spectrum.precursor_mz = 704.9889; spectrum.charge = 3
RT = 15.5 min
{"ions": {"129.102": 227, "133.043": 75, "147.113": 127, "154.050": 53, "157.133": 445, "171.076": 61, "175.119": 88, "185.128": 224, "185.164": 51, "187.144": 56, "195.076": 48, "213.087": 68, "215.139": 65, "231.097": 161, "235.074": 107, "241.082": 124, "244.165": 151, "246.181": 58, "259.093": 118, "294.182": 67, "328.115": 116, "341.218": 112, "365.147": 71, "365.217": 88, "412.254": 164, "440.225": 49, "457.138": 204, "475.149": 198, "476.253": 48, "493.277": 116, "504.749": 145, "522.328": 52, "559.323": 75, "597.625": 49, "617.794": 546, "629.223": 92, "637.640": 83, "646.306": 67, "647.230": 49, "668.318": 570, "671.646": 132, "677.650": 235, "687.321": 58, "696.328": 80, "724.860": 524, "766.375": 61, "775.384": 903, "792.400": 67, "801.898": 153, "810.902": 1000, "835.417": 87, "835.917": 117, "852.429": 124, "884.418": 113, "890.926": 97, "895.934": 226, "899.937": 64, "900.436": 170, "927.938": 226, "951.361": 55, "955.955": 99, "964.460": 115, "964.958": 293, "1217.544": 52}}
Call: EESM[Oxidation]ATLTPEEREQYQR, 0.99
Modified residues: oxidation on M4
Elemental formula: C86H137N25O35S
Calculated monoisotopic mass: 2111.9430 Da
Precursor mass error: +0.9 ppm
Precursor neutral mass: 2111.945 Da
Identified fragments: y1 = 175.119, int TL-CO = 187.144, int TL = 215.139, a2 = 231.097, int SM[Oxidation] = 235.074, b2-H2O = 241.082, b2 = 259.093, b3-H2O = 328.115, y6++ = 440.225, b4-H2O = 475.149, y7++ = 504.749, y9++ = 617.794, b6-H2O = 647.230, y10++ = 668.318, y11++ = 724.860, y12-H2O++ = 766.375, y12++ = 775.384, y13-H2O++ = 801.898, y13++ = 810.902, y14++ = 884.418, y15-CH4SO++ = 895.934, y15++ = 927.938, y9-NH3 = 1217.544

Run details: The proteins had been digested by trypsin. Frag. method: HCD.